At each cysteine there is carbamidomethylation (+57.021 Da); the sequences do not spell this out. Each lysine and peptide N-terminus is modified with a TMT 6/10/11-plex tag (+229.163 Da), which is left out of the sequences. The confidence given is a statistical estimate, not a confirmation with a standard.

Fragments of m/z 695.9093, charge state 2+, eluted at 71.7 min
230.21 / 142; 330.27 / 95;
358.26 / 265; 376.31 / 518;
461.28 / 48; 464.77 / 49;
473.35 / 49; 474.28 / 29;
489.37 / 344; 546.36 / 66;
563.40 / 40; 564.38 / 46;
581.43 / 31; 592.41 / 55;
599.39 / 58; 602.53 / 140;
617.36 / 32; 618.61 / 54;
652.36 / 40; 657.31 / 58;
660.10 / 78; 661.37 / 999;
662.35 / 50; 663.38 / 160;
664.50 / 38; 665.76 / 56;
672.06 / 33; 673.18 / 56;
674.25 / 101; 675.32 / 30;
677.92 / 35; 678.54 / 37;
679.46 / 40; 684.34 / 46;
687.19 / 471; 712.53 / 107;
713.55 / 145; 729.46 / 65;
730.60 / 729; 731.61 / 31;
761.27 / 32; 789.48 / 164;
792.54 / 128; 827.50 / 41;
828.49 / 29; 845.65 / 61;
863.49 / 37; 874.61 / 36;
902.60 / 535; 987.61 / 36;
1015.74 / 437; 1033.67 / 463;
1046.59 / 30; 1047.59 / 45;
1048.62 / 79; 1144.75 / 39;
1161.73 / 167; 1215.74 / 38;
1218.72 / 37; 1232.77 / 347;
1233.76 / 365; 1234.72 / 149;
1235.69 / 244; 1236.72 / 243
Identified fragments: y1 at 376.31, y3 at 602.53, y4 at 730.60, y5 at 845.65, y6 at 902.60, y7 at 1033.67, b1 at 358.26, b3 at 546.36, b4 at 661.37, b5 at 789.48, b7 at 1015.74, y4-H2O at 712.53, y4-NH3 at 713.55, y5-H2O at 827.50, a1 at 330.27, a2 at 461.28, a6 at 874.61, a7 at 987.61, b2 or y2 at 489.37, prec-H2O^2 at 687.19, b4 iso1 at 662.35, y4 iso1 at 731.61
Call: QMGDQLIK (0.99)
Mods: only the fixed ones; Formula: C55[13C]8H109N13[15N]2O17S; Calculated mass: 1389.8056 Da; Precursor error: -1.1 ppm; Bonds covered: 6 of 7; From protein: Nesprin-2 (SYNE2, Q8WXH0); Protein's organism: Homo sapiens; Neutral mass: 1389.804 Da

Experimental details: This one is from Homo sapiens. Sample conditions: run type: fraction series; strain: Jurkat; material: cells; health: T-cell acute lymphoblastic leukemia cell line; time: 4 hours; tmt channels: vehicle (DMSO) x3, ALV1 1 µM, ALV2 1 µM; fraction: 24. The digesting enzyme was trypsin. MS instrument: Orbitrap Fusion Lumos | fragmentation: CID. Expect fragment mass errors of up to 0.5 m/z.